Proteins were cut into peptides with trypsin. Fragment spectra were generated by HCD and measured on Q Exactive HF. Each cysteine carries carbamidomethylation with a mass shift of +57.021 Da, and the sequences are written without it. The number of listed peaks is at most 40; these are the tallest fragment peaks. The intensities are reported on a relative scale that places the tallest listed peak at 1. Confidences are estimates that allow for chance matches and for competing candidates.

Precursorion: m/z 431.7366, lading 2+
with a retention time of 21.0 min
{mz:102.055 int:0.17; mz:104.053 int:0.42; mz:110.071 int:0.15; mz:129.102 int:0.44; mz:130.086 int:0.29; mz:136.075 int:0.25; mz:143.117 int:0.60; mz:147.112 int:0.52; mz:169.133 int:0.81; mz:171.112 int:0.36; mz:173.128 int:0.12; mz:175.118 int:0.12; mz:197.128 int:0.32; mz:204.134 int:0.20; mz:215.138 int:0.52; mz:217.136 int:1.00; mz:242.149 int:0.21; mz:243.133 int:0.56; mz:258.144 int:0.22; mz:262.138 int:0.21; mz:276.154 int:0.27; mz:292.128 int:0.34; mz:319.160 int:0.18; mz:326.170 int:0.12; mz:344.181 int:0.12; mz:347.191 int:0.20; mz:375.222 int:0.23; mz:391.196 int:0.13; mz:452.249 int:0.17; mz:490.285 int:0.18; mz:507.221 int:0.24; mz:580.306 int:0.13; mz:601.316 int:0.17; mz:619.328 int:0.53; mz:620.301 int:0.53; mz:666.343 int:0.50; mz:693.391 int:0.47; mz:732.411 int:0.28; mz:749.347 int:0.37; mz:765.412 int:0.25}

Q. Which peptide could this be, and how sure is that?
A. PVYQIDK (firm)

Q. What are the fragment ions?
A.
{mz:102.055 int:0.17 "?"; mz:104.053 int:0.42 "?"; mz:110.071 int:0.15 "?"; mz:129.102 int:0.44 "y1-H2O"; mz:130.086 int:0.29 "y1-NH3"; mz:136.075 int:0.25 "imm Y"; mz:143.117 int:0.60 "?"; mz:147.112 int:0.52 "y1"; mz:169.133 int:0.81 "a2"; mz:171.112 int:0.36 "?"; mz:173.128 int:0.12 "?"; mz:175.118 int:0.12 "?"; mz:197.128 int:0.32 "b2"; mz:204.134 int:0.20 "?"; mz:215.138 int:0.52 "?"; mz:217.136 int:1.00 "?"; mz:242.149 int:0.21 "?"; mz:243.133 int:0.56 "?"; mz:258.144 int:0.22 "?"; mz:262.138 int:0.21 "y2"; mz:276.154 int:0.27 "?"; mz:292.128 int:0.34 "?"; mz:319.160 int:0.18 "?"; mz:326.170 int:0.12 "?"; mz:344.181 int:0.12 "?"; mz:347.191 int:0.20 "?"; mz:375.222 int:0.23 "y3"; mz:391.196 int:0.13 "internal VYQ"; mz:452.249 int:0.17 "?"; mz:490.285 int:0.18 "?"; mz:507.221 int:0.24 "?"; mz:580.306 int:0.13 "?"; mz:601.316 int:0.17 "?"; mz:619.328 int:0.53 "?"; mz:620.301 int:0.53 "?"; mz:666.343 int:0.50 "y5"; mz:693.391 int:0.47 "?"; mz:732.411 int:0.28 "?"; mz:749.347 int:0.37 "?"; mz:765.412 int:0.25 "y6"}

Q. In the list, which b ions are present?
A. b2.